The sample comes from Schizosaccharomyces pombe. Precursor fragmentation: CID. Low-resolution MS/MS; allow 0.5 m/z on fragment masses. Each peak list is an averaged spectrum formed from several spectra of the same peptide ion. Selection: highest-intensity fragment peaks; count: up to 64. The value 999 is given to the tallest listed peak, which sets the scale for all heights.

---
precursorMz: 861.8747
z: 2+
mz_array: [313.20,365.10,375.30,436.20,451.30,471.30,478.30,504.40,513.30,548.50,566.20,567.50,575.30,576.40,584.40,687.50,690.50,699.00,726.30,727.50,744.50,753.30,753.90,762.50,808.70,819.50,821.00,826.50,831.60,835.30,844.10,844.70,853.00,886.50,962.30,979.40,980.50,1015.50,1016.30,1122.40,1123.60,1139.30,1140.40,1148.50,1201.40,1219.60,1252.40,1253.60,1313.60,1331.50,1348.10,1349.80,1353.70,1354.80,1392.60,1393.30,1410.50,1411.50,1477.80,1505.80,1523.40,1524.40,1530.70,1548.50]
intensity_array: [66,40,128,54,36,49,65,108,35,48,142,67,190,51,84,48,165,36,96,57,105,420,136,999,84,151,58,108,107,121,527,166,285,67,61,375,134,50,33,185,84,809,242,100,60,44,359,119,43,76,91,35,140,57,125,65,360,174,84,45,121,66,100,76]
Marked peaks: b(3) at 313.20, y(3) at 375.30, b(5) at 471.30, y(4) at 504.40, b(6)-H2O at 566.20, b(6)-NH3 at 567.50, y(5) at 575.30, y(5) isotope at 576.40, b(6) at 584.40, y(6) at 690.50, b(7)-H2O at 726.30, b(7) at 744.50, y(13)-H2O++ at 753.30, y(13)++ at 762.50, y(7) at 819.50, y(14)++ at 826.50, p-H2O++ at 853.00, b(8)-H2O at 886.50, y(8)-NH3 at 962.30, y(8) at 979.40, y(8) isotope at 980.50, b(9)-H2O at 1015.50, y(9)-NH3 at 1122.40, y(9)-NH3 isotope at 1123.60, y(9) at 1139.30, y(9) isotope at 1140.40, b(10) at 1148.50, b(11)-H2O at 1201.40, b(11) at 1219.60, y(10) at 1252.40, y(10) isotope at 1253.60, b(12)-NH3 at 1331.50, y(11) at 1353.70, y(11) isotope at 1354.80, y(12)-H2O at 1392.60, y(12) at 1410.50, y(12) isotope at 1411.50, b(13) at 1477.80, y(13)-H2O at 1505.80, b(14)-H2O at 1530.70, b(14) at 1548.50
ID: AQLGTLC(cam)C(cam)EDAEEAR
Match probability: 99%
Chemical formula: C67H111N21O28S2
Protein's organism: Schizosaccharomyces pombe
Order not shown by the fragments: none